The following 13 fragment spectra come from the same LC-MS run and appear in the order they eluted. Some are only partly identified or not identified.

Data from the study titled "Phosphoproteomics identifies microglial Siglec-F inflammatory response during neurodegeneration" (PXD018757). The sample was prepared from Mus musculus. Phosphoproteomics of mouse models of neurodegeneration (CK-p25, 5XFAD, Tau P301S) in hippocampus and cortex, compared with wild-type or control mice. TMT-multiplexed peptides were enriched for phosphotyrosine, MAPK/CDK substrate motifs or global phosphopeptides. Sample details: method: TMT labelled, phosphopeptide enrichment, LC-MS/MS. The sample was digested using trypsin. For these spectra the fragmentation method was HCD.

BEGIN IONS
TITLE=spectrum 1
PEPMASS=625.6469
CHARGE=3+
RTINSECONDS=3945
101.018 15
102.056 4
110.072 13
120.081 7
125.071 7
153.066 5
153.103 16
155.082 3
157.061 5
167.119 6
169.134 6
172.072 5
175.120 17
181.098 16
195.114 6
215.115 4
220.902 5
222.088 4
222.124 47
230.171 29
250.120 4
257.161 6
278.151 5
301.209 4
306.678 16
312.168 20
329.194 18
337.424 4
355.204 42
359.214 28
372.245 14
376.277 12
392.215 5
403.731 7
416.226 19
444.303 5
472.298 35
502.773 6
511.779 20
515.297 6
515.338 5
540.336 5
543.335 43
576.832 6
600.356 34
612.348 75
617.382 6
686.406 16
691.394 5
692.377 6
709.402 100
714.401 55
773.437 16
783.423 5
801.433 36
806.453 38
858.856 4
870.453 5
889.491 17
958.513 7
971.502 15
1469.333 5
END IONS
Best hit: (+229.16)-ELAGNSST(+79.97)PPPVSPGR [95%]
Modifications: a TMT 6/10/11-plex tag on the N-terminus and phosphorylation on T8 | Matched intensity: 74% | Cleavages seen: 13 of 15 | Source protein: B-cell lymphoma/leukemia 11B (Bcl11b, Q99PV8) | Residues the ladder does not order: S7-T8, P14-G15
Labelled peaks:
102.056	immonium E
155.082	int(PG)
167.119	int(PP-28)
172.072	int(GN)
175.120	y1
195.114	int(PP)
215.115	y2-17
230.171	cleaved tag
306.678	y6^2
312.168	y3-17
329.194	y3
355.204	y7^2
359.214	b1
403.731	y8^2
416.226	y4
444.303	a2
472.298	b2
515.297	y5
515.338	a3
543.335	b3
600.356	b4
612.348	y6
686.406	a5
691.394	y7-18
692.377	y7-17
709.402	y7
714.401	b5
773.437	a6
783.423	b6-18
801.433	b6
806.453	y8
870.453	b7-18
889.491	y9-98
971.502	b8-98

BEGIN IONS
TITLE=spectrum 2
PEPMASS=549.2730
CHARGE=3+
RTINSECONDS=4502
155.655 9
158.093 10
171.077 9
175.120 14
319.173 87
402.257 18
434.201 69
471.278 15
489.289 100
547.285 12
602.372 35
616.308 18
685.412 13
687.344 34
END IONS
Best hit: (+229.16)-TASLTSAAS(+79.97)IDGSR [95%]
Modifications: a TMT 6/10/11-plex tag on the N-terminus and phosphorylation on S9 | Matched intensity: 96% | Cleavages seen: 7 of 13 | Source protein: Protein NDRG2 (Ndrg2, Q9QYG0) | Residues the ladder does not order: T1-A2, T5-S9, G12-S13
Labelled peaks:
158.093	y1-17
175.120	y1
319.173	y3
402.257	b2
434.201	y4
471.278	b3-18
489.289	b3
547.285	y5
602.372	b4
616.308	y6-98
685.412	b5-18
687.344	y7-98

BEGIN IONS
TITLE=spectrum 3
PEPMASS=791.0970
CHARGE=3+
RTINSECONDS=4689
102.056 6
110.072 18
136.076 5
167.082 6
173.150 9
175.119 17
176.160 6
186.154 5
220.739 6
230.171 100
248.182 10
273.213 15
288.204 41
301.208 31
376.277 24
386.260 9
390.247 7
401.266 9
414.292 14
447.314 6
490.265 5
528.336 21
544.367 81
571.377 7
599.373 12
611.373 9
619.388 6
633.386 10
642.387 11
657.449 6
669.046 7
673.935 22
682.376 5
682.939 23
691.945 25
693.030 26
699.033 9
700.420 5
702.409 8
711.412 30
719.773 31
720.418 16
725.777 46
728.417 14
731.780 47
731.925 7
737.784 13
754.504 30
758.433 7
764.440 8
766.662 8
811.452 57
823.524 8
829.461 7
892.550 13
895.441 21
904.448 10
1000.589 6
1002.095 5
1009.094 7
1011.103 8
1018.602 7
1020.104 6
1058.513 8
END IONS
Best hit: (+229.16)-ALNAET(+79.97)PK(+229.16)SS(+79.97)PLPAK(+229.16) [95%]
Modifications: a TMT 6/10/11-plex tag on the N-terminus, phosphorylation on T6, a TMT 6/10/11-plex tag on K8, phosphorylation on S10 and a TMT 6/10/11-plex tag on K15 | Matched intensity: 46% | Cleavages seen: 12 of 14 | Source protein: 7SK snRNA methylphosphate capping enzyme (Mepce, Q8K3A9) | Residues the ladder does not order: P7-K8, S9-S10
Labelled peaks:
102.056	immonium E
230.171	cleaved tag
273.213	a1
301.208	b1
376.277	y1
414.292	b2
447.314	y2
528.336	b3
544.367	y3
571.377	a4
599.373	b4
633.386	b8-98^2
657.449	y4
682.376	b8^2
682.939	y9-98^2
700.420	a5
728.417	b5
731.925	y9^2
754.504	y5
758.433	prec-98^3
811.452	b6-98
823.524	y6-98

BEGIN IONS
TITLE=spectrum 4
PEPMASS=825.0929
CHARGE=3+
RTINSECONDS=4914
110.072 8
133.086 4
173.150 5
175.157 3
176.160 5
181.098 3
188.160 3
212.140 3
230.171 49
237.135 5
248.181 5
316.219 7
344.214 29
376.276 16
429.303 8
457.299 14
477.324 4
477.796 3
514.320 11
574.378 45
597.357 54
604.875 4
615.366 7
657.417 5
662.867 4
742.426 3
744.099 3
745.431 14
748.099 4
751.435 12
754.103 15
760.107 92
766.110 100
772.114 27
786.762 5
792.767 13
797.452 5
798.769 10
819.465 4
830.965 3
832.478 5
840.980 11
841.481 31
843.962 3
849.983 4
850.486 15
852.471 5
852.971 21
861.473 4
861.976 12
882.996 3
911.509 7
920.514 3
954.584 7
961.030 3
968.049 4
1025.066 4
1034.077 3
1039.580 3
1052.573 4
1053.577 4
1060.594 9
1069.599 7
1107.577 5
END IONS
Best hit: (+229.16)-NLGT(+79.97)PTSSTPRPSIT(+79.97)PTK(+229.16) [60%] or (+229.16)-NLGTPTSST(+79.97)PRPSIT(+79.97)PTK(+229.16) [10%] or (+229.16)-NLGTPTS(+79.97)STPRPSIT(+79.97)PTK(+229.16) [10%] or (+229.16)-NLGTPT(+79.97)SSTPRPSIT(+79.97)PTK(+229.16) [5%]
Labelled peaks (best match):
230.171	cleaved tag
316.219	a1
344.214	b1
376.276	y1
429.303	a2
457.299	b2
477.324	y2
477.796	y7-98^2
514.320	b3
574.378	y3
597.357	b4-98
657.417	y4-98
840.980	y14-98^2
954.584	y7-98

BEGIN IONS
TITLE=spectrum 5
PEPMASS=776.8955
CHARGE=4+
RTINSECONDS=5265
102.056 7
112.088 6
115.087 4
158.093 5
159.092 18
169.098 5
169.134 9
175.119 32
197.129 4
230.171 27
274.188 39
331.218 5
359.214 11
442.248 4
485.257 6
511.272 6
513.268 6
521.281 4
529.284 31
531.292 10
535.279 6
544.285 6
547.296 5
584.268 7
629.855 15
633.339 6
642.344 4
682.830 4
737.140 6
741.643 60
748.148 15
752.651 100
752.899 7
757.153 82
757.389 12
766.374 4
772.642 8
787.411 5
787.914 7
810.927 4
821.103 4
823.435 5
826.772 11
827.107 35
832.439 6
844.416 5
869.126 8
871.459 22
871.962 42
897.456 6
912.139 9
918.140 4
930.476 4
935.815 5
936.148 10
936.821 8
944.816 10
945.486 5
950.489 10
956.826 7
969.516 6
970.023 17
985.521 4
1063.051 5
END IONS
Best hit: (+229.16)-ETS(+79.97)PTRGEPVPAWEGK(+229.16)SPEQEVR [40%] or (+229.16)-ETSPT(+79.97)RGEPVPAWEGK(+229.16)SPEQEVR [35%] or (+229.16)-ET(+79.97)SPTRGEPVPAWEGK(+229.16)SPEQEVR [20%]
Source protein: Microtubule-associated protein 1A (Map1a, Q9QYR6)
Labelled peaks (best match):
102.056	immonium E
112.088	immonium R-17
158.093	y1-17
159.092	immonium W
175.119	y1
230.171	cleaved tag
274.188	y2
331.218	a1
359.214	b1
442.248	b2-18
529.284	b3-98
531.292	y4
535.279	b8-98^2
584.268	b8^2
629.855	y9^2
633.339	b10-98^2
757.389	y6
766.374	b12^2
772.642	prec-17^4
787.411	y11^2
787.914	y11^2 iso1
826.772	y20^3
844.416	y7
871.459	y13^2
871.962	y13^2 iso1
969.516	y15^2

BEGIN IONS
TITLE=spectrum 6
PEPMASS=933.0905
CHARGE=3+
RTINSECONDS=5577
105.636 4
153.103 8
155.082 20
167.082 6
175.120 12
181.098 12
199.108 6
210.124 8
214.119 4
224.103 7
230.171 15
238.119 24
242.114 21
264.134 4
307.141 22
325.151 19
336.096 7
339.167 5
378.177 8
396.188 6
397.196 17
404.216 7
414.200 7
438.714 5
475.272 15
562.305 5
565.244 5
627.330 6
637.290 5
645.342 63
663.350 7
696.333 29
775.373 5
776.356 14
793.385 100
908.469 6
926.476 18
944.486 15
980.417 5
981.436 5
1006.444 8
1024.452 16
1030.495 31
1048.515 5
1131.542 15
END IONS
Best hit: (+229.16)-SGTSTPTT(+79.97)PGSTAITPGT(+79.97)PPSYSSR [20%] or (+229.16)-SGTSTPTT(+79.97)PGSTAIT(+79.97)PGTPPSYSSR [20%] or (+229.16)-SGTSTPT(+79.97)TPGSTAITPGT(+79.97)PPSYSSR [10%] or (+229.16)-SGTST(+79.97)PTTPGSTAITPGT(+79.97)PPSYSSR [10%]
Labelled peaks (best match):
155.082	int(PG)
175.120	y1
181.098	int(TP-18)
199.108	int(TP)
224.103	int(PGS-18)
230.171	cleaved tag
242.114	int(PGS)
336.096	int(T(+79.97)PG)
397.196	y7^2
414.200	int(PGSTA)
438.714	y8-98^2
475.272	b3
562.305	b4
645.342	b5-18
663.350	b5
696.333	y6
775.373	y7-18
776.356	y7-17
793.385	y7
944.486	b8-98
1024.452	b8-18
1030.495	y10-98
1131.542	y11-98

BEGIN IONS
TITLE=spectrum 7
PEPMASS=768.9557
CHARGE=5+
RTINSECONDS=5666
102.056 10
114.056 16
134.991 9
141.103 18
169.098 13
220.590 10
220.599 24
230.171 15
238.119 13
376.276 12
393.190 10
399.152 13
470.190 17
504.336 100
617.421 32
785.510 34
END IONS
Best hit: (+42.01)-AESS(+79.97)AATQSPSVSSSSSGAEPSALGGGGGSPGAC(+57.02)PALGAK(+229.16) [15%] or (+42.01)-AES(+79.97)SAATQSPSVSSSSSGAEPSALGGGGGSPGAC(+57.02)PALGAK(+229.16) [15%] or (+42.01)-AESSAATQS(+79.97)PSVSSSSSGAEPSALGGGGGSPGAC(+57.02)PALGAK(+229.16) [10%] or (+42.01)-AESSAATQSPSVSSSSSGAEPSALGGGGGS(+79.97)PGAC(+57.02)PALGAK(+229.16) [10%]
Labelled peaks (best match):
102.056	immonium E
114.056	b1
141.103	int(PA-28)
169.098	int(PA)
230.171	cleaved tag
376.276	y1
399.152	b4-98
470.190	b5-98
504.336	y3
617.421	y4
785.510	y6

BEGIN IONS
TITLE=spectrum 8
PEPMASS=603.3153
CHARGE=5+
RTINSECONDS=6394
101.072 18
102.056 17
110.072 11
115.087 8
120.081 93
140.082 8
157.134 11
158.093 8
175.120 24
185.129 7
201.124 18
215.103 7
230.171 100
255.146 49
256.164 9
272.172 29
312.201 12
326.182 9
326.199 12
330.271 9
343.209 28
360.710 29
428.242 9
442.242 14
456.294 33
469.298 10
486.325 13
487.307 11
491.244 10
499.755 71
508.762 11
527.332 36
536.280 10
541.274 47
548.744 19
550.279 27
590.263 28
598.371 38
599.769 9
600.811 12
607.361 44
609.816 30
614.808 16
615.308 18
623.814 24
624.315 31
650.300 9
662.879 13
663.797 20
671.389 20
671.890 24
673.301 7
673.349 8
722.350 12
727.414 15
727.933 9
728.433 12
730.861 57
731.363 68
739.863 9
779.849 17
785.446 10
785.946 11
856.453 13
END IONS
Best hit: (+229.16)-RQHS(+79.97)YDTFVDLQK(+229.16)EEAALAPR [99%]
Modifications: a TMT 6/10/11-plex tag on the N-terminus, phosphorylation on S4 and a TMT 6/10/11-plex tag on K13 | Matched intensity: 81% | Cleavages seen: 14 of 20 | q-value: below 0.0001 | Source protein: Glutamate receptor ionotropic, NMDA 2B (Grin2b, Q01097) | Residues the ladder does not order: R1-H3, S4-D6, T7-V9
Labelled peaks:
101.072	immonium Q
102.056	immonium E
110.072	immonium H
120.081	immonium F
157.134	int(AL-28)
158.093	y1-17
175.120	y1
185.129	int(AL)
215.103	int(VD)
230.171	cleaved tag
255.146	y2-17
256.164	int(AAL)
272.172	y2
326.182	y3-17
326.199	b3^2
343.209	y3
360.710	b4-98^2
442.242	b5-98^2
456.294	y4
469.298	int(K(+229.16)E-18)
486.325	int(QK(+229.16))
487.307	int(K(+229.16)E)
499.755	b6-98^2
527.332	y5
548.744	b6^2
550.279	b7-98^2
590.263	b7-18^2
598.371	y6
607.361	y9^2
623.814	b8-98^2
624.315	b8-98^2 iso1
662.879	y10-17^2
663.797	b8-18^2
671.389	y10^2
671.890	y10^2 iso1
673.349	b9-98^2
727.414	y7
727.933	y11^2
728.433	y11^2 iso1
730.861	b10-98^2
731.363	b10-98^2 iso1
779.849	b10^2
785.446	y12^2
785.946	y12^2 iso1
856.453	y8

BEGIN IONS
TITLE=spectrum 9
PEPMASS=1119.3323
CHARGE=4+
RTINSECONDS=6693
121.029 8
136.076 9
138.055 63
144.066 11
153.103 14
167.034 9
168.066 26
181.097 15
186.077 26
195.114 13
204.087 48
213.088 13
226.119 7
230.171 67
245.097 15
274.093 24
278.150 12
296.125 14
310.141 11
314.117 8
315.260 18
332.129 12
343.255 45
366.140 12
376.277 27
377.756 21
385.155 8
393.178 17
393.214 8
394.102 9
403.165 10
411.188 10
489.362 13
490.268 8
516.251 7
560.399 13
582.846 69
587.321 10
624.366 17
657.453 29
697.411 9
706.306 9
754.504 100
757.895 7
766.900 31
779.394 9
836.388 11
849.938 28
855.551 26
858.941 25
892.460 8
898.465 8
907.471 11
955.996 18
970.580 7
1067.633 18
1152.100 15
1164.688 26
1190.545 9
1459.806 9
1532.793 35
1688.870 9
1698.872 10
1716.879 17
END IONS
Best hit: (+229.16)-IPQEPRPSPEGDPSPPPPPTPM(+15.99)SALVPDT(+79.97)PPDTPPALK(+229.16) [90%]
Modifications: a TMT 6/10/11-plex tag on the N-terminus, oxidation on M22, phosphorylation on T29 and a TMT 6/10/11-plex tag on K38 | Matched intensity: 71% | Cleavages seen: 17 of 37 | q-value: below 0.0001 | Source protein: MAP7 domain-containing protein 1 (Map7d1, A2AJI0) | Residues the ladder does not order: P2-E4, P5-D12, P13-S14, P17-T20, P21-V26, P27-T29
Labelled peaks:
195.114	int(PP)
213.088	int(DP)
226.119	int(PQ)
230.171	cleaved tag
245.097	int(PM(+15.99))
310.141	int(PPD)
314.117	int(PM(+15.99)S-18)
315.260	a1
332.129	int(PM(+15.99)S)
343.255	b1
376.277	y1
377.756	y5^2
393.214	int(PPPT)
394.102	int(PDT(+79.97))
403.165	int(PM(+15.99)SA)
411.188	int(PSPE)
489.362	y2
490.268	int(PPPPT)
516.251	int(PM(+15.99)SAL)
560.399	y3
582.846	y9^2
587.321	int(PPPPPT)
624.366	y10-98^2
657.453	y4
697.411	b4
754.504	y5
757.895	b12-18^2
766.900	b12^2
779.394	y12^2
849.938	b14-18^2
855.551	y6
858.941	b14^2
898.465	b15-18^2
907.471	b15^2
955.996	b16^2
970.580	y7
1067.633	y8
1152.100	b20^2
1164.688	y9
1459.806	y12-98
1532.793	b12
1698.872	b14-18
1716.879	b14

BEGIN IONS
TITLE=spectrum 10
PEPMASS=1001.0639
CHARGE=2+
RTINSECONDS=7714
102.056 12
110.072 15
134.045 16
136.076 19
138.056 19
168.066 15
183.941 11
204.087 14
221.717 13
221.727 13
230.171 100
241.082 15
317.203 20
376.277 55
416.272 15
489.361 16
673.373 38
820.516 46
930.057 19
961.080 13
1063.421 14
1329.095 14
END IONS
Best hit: (+229.16)-SVSTS(+79.97)PSILPAYLK(+229.16) [60%] or (+229.16)-SVST(+79.97)SPSILPAYLK(+229.16) [10%] or (+229.16)-SVS(+79.97)TSPSILPAYLK(+229.16) [10%] or (+229.16)-SVSTSPS(+79.97)ILPAYLK(+229.16) [5%]
Source protein: G protein-regulated inducer of neurite outgrowth 3 (Gprin3, Q8BWS5)
Labelled peaks (best match):
136.076	immonium Y
230.171	cleaved tag
317.203	b1
376.277	y1
416.272	b2
489.361	y2
673.373	b5-98
820.516	y5

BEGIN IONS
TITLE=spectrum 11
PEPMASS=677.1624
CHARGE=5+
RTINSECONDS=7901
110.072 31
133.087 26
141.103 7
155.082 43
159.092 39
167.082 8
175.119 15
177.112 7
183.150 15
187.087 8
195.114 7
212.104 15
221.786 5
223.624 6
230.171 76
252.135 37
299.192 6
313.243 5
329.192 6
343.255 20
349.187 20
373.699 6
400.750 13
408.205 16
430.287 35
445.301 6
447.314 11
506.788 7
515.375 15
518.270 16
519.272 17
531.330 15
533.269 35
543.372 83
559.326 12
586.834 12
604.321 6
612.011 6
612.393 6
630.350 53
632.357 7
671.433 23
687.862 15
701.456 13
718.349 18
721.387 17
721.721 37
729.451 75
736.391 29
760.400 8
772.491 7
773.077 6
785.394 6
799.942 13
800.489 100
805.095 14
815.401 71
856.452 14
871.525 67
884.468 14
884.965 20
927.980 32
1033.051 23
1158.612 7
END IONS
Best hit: (+229.16)-LSLWAAPPGPPLSGGLS(+79.97)PDSK(+229.16)PGGAPSSSR [95%]
Modifications: a TMT 6/10/11-plex tag on the N-terminus, phosphorylation on S17 and a TMT 6/10/11-plex tag on K21 | Matched intensity: 73% | Cleavages seen: 15 of 29 | Source protein: Arf-GAP with GTPase, ANK repeat and PH domain-containing protein 2 (Agap2, Q3UHD9) | Residues the ladder does not order: P7-S17, G23-A25, P26-S27
Labelled peaks:
155.082	int(PG)
159.092	immonium W
175.119	y1
195.114	int(PP)
212.104	int(PGG)
230.171	cleaved tag
252.135	int(PPG)
343.255	b1
349.187	y3
408.205	y9^2
430.287	b2
445.301	int(SK(+229.16))
515.375	a3
533.269	y5
543.372	b3
559.326	int(PPGPPL)
586.834	y10^2
630.350	y11^2
687.862	y12^2
701.456	a4
718.349	y8
729.451	b4
736.391	y13^2
772.491	a5
800.489	b5
815.401	y9
871.525	b6
884.468	y17-98^2
884.965	y17-98^2 iso1
927.980	y18-98^2
1033.051	y20-98^2
1158.612	y23-98^2

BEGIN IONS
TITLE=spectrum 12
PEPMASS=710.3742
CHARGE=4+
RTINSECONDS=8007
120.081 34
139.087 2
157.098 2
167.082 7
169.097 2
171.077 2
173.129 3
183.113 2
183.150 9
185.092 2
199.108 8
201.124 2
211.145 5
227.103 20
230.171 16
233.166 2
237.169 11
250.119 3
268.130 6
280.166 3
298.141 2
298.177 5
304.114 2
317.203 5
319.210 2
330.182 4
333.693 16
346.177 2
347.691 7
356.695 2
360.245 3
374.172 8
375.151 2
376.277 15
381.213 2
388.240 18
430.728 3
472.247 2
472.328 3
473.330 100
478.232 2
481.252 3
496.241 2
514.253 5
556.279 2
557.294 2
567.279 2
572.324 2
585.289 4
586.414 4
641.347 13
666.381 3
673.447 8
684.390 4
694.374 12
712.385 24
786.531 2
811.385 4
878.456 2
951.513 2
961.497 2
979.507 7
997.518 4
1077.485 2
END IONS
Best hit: (+229.16)-SAPSS(+79.97)APSTPLSTDAPEFLSIPK(+229.16) [65%] or (+229.16)-SAPSSAPST(+79.97)PLSTDAPEFLSIPK(+229.16) [20%] or (+229.16)-SAPSSAPS(+79.97)TPLSTDAPEFLSIPK(+229.16) [5%]
Source protein: Cytoplasmic phosphatidylinositol transfer protein 1 (Pitpnc1, Q8K4R4)
Labelled peaks (best match):
120.081	immonium F
157.098	int(PS-28)
167.082	int(PS-18)
169.097	int(AP)
173.129	int(LS-28)
183.113	int(LS-18)
183.150	int(PL-28)
185.092	int(PS)
199.108	int(TP)
201.124	int(LS)
211.145	int(PL)
227.103	int(PE)
230.171	cleaved tag
237.169	y2^2
280.166	int(PLS-18)
298.141	int(APE)
298.177	int(PLS)
304.114	int(STD)
317.203	b1
360.245	a2
374.172	int(PEF)
375.151	int(STDA)
376.277	y1
388.240	b2
473.330	y2
514.253	int(PLSTD)
572.324	b4
585.289	int(PLSTDA)
586.414	y3
641.347	b5-98
673.447	y4
712.385	b6-98
786.531	y5
997.518	b9-98
1077.485	b9-18

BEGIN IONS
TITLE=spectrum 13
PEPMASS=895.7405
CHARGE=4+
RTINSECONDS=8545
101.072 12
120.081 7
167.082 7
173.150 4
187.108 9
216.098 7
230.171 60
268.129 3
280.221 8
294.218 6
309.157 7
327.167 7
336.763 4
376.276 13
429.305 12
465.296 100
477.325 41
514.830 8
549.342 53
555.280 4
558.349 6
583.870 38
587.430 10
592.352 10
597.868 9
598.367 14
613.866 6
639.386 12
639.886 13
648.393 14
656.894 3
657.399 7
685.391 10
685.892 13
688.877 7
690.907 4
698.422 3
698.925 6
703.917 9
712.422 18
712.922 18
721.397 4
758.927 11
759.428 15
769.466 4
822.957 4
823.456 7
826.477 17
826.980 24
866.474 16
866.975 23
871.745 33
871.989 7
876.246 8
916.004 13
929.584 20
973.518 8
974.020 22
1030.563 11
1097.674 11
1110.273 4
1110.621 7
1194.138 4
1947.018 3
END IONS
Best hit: (+229.16)-K(+229.16)LGGDVS(+79.97)PTQIDVSQFGSFK(+229.16)EDTK(+229.16) [98%]
Modifications: a TMT 6/10/11-plex tag on the N-terminus, a TMT 6/10/11-plex tag on K1, phosphorylation on S7, a TMT 6/10/11-plex tag on K20 and a TMT 6/10/11-plex tag on K24 | Matched intensity: 69% | Cleavages seen: 13 of 23 | Source protein: Microtubule-associated protein 1B (Map1b, P14873) | Residues the ladder does not order: L2-D5, S7-I11, G17-K20
Labelled peaks:
101.072	immonium Q
120.081	immonium F
187.108	int(VS)
216.098	int(SQ)
230.171	cleaved tag
294.218	b1^2
309.157	int(PTQ-18)
327.167	int(PTQ)
376.276	y1
465.296	b5^2
477.325	y2
514.830	b6^2
549.342	b7-98^2
555.280	int(PTQID)
587.430	b1
592.352	y3
597.868	b8-98^2
648.393	b9-98^2
685.391	y8^2
685.892	y8^2 iso1
712.422	b10-98^2
712.922	b10-98^2 iso1
721.397	y4
758.927	y9^2
759.428	y9^2 iso1
822.957	y10^2
823.456	y10^2 iso1
826.477	b12-98^2
826.980	b12-98^2 iso1
866.474	y11^2
866.975	y11^2 iso1
916.004	y12^2
929.584	b5
973.518	y13^2
1097.674	b7-98